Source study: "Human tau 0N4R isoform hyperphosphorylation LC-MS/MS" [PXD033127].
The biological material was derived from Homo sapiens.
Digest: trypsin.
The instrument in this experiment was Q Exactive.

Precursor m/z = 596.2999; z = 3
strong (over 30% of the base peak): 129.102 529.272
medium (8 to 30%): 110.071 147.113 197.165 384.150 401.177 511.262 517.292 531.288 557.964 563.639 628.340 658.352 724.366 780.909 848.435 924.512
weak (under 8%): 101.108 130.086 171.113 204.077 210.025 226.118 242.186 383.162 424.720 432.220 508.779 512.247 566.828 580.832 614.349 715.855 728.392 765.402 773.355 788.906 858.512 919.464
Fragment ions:
101.108 → a1
110.071 → imm H
129.102 → y1-H2O
130.086 → y1-NH3
147.113 → y1
171.113 → internal IG
242.186 → b2
424.720 → y9-H3PO4++
432.220 → y5
512.247 → y6-NH3
529.272 → y6
531.288 → b10-H3PO4++
563.639 → precursor-H3PO4+++
614.349 → b6
628.340 → y7
724.366 → y15-H3PO4++
728.392 → b7
765.402 → y8
773.355 → y15++
780.909 → y16-H3PO4++
848.435 → y9-H3PO4
924.512 → b9-H3PO4
Best hit: KIGSLDNIT(+79.97)HVPGGGNK - very high, 99%
Modified residues: phosphorylation on T9 | Elemental formula: C73H124N23O27P | Monoisotopic mass: 1785.8775 Da | Share of listed intensity explained: 73% | Source protein: Microtubule-associated protein tau (MAPT, P10636) | Taxon: Homo sapiens | Measured neutral mass: 1785.878 Da | Stretches of unproven order: K1-I2, G3-D6, I8-T9, G13-N16